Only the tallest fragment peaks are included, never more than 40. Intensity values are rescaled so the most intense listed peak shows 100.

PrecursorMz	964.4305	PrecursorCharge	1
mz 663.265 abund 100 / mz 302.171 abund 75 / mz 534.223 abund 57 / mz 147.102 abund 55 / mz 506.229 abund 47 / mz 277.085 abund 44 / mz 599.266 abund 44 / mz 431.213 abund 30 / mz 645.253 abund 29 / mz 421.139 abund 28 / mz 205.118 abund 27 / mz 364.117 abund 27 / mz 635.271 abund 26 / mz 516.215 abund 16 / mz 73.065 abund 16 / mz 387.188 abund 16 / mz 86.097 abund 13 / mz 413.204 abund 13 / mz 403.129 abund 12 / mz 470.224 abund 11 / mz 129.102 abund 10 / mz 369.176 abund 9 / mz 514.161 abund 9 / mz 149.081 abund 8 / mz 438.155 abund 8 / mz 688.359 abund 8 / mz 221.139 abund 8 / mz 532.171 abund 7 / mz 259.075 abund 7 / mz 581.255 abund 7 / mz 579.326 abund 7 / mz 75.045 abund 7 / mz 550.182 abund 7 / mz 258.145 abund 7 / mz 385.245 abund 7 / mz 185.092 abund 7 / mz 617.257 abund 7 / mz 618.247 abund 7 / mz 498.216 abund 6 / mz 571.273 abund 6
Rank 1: M[Oxidation]ESGIEPSV
Certainty: 99%
PTMs: oxidation on M1
Mass error: +1.4 ppm
Bond coverage: 6 of 8
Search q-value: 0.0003
Organism: Homo sapiens
Neutral mass: 963.423 Da
Matched peaks:
mz 663.265 abund 100 = b(6) / mz 302.171 abund 75 = y(3) / mz 534.223 abund 57 = b(5) / mz 147.102 abund 55 = ? / mz 506.229 abund 47 = a(5) / mz 277.085 abund 44 = b(2) / mz 599.266 abund 44 = b(6)-CH4SO / mz 431.213 abund 30 = y(4) / mz 645.253 abund 29 = b(6)-H2O / mz 421.139 abund 28 = b(4) / mz 205.118 abund 27 = y(2) / mz 364.117 abund 27 = b(3) / mz 635.271 abund 26 = a(6) / mz 516.215 abund 16 = b(5)-H2O / mz 73.065 abund 16 = ? / mz 387.188 abund 16 = int ESGI / mz 86.097 abund 13 = immonium L/I / mz 413.204 abund 13 = y(4)-H2O / mz 403.129 abund 12 = b(4)-H2O / mz 470.224 abund 11 = b(5)-CH4SO / mz 129.102 abund 10 = ? / mz 369.176 abund 9 = ? / mz 514.161 abund 9 = ? / mz 149.081 abund 8 = ? / mz 438.155 abund 8 = ? / mz 688.359 abund 8 = ? / mz 221.139 abund 8 = ? / mz 532.171 abund 7 = ? / mz 259.075 abund 7 = ? / mz 581.255 abund 7 = ? / mz 579.326 abund 7 = ? / mz 75.045 abund 7 = ? / mz 550.182 abund 7 = ? / mz 258.145 abund 7 = int SGI / mz 385.245 abund 7 = ? / mz 185.092 abund 7 = int PS / mz 617.257 abund 7 = ? / mz 618.247 abund 7 = ? / mz 498.216 abund 6 = ? / mz 571.273 abund 6 = ?

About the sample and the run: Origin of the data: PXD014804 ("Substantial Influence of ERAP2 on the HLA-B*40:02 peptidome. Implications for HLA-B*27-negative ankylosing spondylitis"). Species: Homo sapiens. Sample conditions: strain: HMy2.C1R transfected with HLA-B*40:02; material: B lymphoblastoid cells; extract: HLA class I-bound peptides (W6/32 immunoaffinity, acid elution). No enzymatic digestion preceded the measurement of these peptides. Instrument: Q Exactive; fragmentation: HCD.